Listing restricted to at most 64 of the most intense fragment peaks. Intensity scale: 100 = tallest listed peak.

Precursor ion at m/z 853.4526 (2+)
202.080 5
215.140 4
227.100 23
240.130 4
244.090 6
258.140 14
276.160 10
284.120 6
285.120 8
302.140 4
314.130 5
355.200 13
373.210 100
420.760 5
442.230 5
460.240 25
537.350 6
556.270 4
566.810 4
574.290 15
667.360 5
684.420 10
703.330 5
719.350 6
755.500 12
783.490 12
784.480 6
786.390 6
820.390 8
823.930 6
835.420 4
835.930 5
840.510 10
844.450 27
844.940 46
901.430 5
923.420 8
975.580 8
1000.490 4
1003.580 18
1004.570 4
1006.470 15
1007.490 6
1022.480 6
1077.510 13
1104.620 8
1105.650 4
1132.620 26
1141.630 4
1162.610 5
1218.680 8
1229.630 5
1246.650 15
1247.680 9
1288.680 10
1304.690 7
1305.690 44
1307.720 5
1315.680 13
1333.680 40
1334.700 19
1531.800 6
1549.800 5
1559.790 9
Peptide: RPLGLFVGYENSPEK
Estimated probability: 0.99
Runners-up: none
Molecular formula: C78H120N20O23; Backbone bonds with an ion: 11 of 14; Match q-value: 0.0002; Protein: medium-chain acyl-CoA ligase (Acsm1, A0A0G2K125); Position in protein: 504-518; Termini: one end was not made by the enzyme
Identified fragments:
y2-H2O: 258.140
y2: 276.160
y3-H2O: 355.200
y3: 373.210
b8^2: 420.760
y4-H2O: 442.230
y4: 460.240
b5: 537.350
y5-H2O: 556.270
b10^2: 566.810
y5: 574.290
b12^2: 667.360
b6: 684.420
y6: 703.330
a7: 755.500
b7: 783.490
b8: 840.510
p-H2O^2: 844.450
p-NH3^2: 844.940
y8: 923.420
a9: 975.580
b9: 1003.580
y9: 1022.480
a10: 1104.620
b10: 1132.620
b11-NH3: 1229.630
b11: 1246.650
b12-H2O: 1315.680
b12: 1333.680
y14-H2O: 1531.800
y14: 1549.800
b14: 1559.790

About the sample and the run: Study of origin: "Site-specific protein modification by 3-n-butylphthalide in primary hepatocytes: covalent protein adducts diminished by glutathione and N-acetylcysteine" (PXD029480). organism=Rattus norvegicus. Protease used: trypsin. Instrument of acquisition: Q Exactive HF-X.